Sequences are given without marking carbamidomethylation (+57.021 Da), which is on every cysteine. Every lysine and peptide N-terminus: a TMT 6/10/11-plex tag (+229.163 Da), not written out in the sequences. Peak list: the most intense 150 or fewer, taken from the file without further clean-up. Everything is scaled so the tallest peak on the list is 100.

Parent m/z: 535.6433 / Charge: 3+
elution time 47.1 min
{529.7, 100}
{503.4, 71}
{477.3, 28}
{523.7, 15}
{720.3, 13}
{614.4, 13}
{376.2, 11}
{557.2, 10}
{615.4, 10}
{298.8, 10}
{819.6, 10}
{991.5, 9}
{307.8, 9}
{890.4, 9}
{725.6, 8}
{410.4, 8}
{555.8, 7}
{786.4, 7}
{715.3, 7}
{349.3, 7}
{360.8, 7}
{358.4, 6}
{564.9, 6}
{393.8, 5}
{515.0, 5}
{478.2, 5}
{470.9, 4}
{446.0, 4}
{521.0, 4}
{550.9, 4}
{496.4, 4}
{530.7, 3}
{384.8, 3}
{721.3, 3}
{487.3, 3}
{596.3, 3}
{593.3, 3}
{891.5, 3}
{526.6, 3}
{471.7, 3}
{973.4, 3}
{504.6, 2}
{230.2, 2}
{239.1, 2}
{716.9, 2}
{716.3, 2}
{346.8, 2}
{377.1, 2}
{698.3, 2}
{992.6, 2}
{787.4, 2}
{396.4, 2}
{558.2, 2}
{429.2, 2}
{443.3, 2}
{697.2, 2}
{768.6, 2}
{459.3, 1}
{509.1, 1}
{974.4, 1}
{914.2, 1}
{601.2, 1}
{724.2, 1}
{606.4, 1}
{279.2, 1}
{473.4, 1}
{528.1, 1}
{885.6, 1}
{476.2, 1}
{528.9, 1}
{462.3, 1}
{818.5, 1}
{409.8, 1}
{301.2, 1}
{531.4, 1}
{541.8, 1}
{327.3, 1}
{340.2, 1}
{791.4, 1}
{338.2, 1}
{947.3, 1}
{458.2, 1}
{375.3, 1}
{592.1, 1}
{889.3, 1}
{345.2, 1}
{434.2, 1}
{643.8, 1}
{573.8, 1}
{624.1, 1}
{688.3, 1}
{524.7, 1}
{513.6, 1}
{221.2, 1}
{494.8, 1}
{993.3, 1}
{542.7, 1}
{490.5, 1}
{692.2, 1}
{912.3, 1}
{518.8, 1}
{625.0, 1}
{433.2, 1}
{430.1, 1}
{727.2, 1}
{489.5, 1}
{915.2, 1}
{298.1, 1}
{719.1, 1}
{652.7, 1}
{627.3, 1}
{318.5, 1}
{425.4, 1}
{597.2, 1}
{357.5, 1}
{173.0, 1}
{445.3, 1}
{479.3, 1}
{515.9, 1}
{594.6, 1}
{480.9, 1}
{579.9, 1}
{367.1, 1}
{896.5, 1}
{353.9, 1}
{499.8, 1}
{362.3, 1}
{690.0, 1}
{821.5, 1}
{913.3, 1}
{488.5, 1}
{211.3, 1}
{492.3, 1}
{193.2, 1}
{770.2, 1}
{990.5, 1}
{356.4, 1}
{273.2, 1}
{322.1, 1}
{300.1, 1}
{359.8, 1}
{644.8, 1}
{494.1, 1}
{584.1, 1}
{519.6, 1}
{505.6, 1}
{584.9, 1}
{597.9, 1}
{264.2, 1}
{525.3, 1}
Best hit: AQQYVATHTK (high, 99%)
Calculated monoisotopic mass: 1603.9088 Da
Precursor error: -0.4 ppm
Matched intensity: 49%
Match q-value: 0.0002
Protein match: Uncharacterized protein (PAPYR_12889, A0ABQ8U154)
Residues: 116-125
Observed mass: 1603.908 Da
Assigned peaks:
529.7	prec-H2O+++
477.3	y2+
720.3	b4+
614.4	y3+
376.2	y1+
557.2	b3+
991.5	b7+
307.8	y3++
890.4	b6+
786.4	y5+
715.3	y4+
564.9	b8++
393.8	y5++
478.2	y2+ 13C
496.4	b7++
721.3	b4+ 13C
487.3	b7-H2O++
596.3	y3-H2O+
891.5	b6+ 13C
239.1	y2++
716.3	y4+ 13C
377.1	y1+ 13C
992.6	b7+ 13C
787.4	y5+ 13C
558.2	b3+ 13C
597.2	y3-H2O+ 13C

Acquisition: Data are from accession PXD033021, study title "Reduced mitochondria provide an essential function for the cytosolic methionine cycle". In terms of species, the sample is from Paratrimastix pyriformis. Recorded for this sample: material: cells; tmt channels: differential centrifugation subcellular fractions (LOPIT). The proteins underwent trypsin digestion. Acquired on Orbitrap Fusion with CID. Fragment m/z values are accurate only to about 0.5.